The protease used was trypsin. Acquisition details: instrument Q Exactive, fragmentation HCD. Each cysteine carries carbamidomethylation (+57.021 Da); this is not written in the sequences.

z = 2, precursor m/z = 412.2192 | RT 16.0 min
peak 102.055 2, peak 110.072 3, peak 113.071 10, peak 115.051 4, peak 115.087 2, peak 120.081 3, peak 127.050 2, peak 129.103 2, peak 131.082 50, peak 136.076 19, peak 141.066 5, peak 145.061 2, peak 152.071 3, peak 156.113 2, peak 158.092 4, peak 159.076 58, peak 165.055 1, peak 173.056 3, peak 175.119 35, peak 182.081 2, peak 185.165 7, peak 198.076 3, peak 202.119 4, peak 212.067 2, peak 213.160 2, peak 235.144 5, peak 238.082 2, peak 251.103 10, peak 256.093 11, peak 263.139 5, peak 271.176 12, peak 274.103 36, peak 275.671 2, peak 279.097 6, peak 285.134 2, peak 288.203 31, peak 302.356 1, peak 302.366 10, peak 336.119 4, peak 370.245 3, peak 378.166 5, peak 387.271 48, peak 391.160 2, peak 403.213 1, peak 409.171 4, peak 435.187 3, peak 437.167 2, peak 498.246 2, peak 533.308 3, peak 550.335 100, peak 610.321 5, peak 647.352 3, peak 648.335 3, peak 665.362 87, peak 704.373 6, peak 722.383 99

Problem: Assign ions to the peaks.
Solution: {"y1": 175.12, "y2": 288.20, "y3": 387.27, "y4": 550.34, "y4 2+": 275.67, "y5": 665.36, "y6": 722.38, "b2": 159.08, "b3": 274.10, "b4": 437.17, "y1-NH3": 158.09, "y2-NH3": 271.18, "y3-NH3": 370.25, "y4-NH3": 533.31, "y5-H2O": 647.35, "y5-NH3": 648.34, "y6-H2O": 704.37, "b2-H2O": 141.07, "b3-H2O": 256.09, "a2": 131.08, "a4": 409.17, "p-H2O 2+": 403.21, "int. GD-CO": 145.06, "int. GD": 173.06, "int. VL-CO": 185.17, "int. VL": 213.16, "int. YV-CO": 235.14, "int. DY-CO": 251.10, "int. YV": 263.14, "int. DY": 279.10, "int. GDY": 336.12, "int. DYV": 378.17, "int. GDYV": 435.19, "Imm-Y": 136.08}

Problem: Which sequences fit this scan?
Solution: TGDYVLR
Probability correct: 99%
Could also be: -

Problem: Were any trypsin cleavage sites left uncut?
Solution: Zero missed sites.

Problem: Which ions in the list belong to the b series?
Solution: b2, b3 and b4.